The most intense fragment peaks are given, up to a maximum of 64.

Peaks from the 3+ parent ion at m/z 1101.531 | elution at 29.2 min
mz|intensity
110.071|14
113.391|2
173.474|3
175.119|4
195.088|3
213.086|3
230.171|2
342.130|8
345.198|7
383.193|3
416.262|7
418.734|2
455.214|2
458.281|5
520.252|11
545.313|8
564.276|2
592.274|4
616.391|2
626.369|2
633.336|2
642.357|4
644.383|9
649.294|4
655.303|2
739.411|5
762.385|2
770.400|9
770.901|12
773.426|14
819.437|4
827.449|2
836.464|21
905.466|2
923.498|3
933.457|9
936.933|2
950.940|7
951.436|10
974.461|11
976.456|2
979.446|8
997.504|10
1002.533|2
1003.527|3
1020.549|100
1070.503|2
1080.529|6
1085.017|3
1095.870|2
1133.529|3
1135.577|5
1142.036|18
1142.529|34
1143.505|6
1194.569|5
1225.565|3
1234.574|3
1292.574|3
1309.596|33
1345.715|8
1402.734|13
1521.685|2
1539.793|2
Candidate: [TMT6plex]-DLSVEC[Carbamidomethyl]FNDPDEIHGPLDPSPPPEGALR
Posterior probability: 0.99
Modifications: a TMT 6/10/11-plex tag on the N-terminus and carbamidomethylation on C6; Calculated mass: 3301.5764 Da; Matched intensity: 88%; Protein: SRCR domain-containing protein (CHLRE_02g099350v5, A0A2K3E279); Location: 496-523
Identified fragments: 110.07 immonium H, 175.12 y1, 195.09 int. HG, 213.09 int. DP, 230.17 tag ion, 342.13 int. PDE, 345.20 b1, 383.19 int. GPLD, 416.26 y4, 418.73 y8(2+), 455.21 int. PDEI, 458.28 b2, 545.31 b3, 592.27 int. PDEIH, 616.39 a4, 626.37 b4-18, 642.36 y6, 644.38 b4, 649.29 int. PDEIHG, 739.41 y7, 770.40 y15(2+), 770.90 y15(2+) 13C, 773.43 b5, 819.44 y8-17, 836.46 y8, 905.47 a6, 923.50 y9, 933.46 b6, 950.94 b14(2+), 951.44 b14(2+) 13C, 979.45 b15(2+), 997.50 y19(2+), 1002.53 y10-18, 1003.53 y10-17, 1020.55 y10, 1080.53 b7, 1135.58 y11, 1142.04 b18(2+), 1142.53 b18(2+) 13C, 1194.57 b8, 1225.57 b20-17(2+), 1292.57 b9-17, 1309.60 b9, 1345.72 y13, 1402.73 y14, 1521.69 b11, 1539.79 y15

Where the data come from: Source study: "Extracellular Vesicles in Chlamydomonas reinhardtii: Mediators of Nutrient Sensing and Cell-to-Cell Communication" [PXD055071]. Sample species: Chlamydomonas reinhardtii. Sample conditions: material: extracellular vesicles from culture medium. The sample was digested using trypsin. Fragment spectra were generated by HCD and measured on Orbitrap Fusion.